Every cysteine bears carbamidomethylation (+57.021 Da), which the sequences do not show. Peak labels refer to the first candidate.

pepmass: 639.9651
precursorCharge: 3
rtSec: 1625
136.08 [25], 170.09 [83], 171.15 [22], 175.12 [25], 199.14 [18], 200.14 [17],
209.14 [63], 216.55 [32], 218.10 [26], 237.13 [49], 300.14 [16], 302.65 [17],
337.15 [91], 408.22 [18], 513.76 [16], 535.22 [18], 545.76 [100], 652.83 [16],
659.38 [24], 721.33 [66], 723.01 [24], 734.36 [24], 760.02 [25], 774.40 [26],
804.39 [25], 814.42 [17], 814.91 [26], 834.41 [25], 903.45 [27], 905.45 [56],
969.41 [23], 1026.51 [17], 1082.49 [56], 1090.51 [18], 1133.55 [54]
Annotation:
mz,ion
175.12,y1 +R
535.22,y4 +AEC
721.33,y6 +SV
834.41,y7 +I
905.45,y8 +A
1133.55,y10 +PM
237.13,b2 +HV
209.14,a2
300.14,internal PMA
Candidate: HVMCEKPMAISVAECR
Probability correct: 90%
Mods: only the fixed ones
Share of listed intensity explained: 31%
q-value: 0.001
Precursor neutral mass: 1916.873 Da

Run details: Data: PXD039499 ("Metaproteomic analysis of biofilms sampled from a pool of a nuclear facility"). The protease used was trypsin. Mass spectrometer: Q Exactive HF.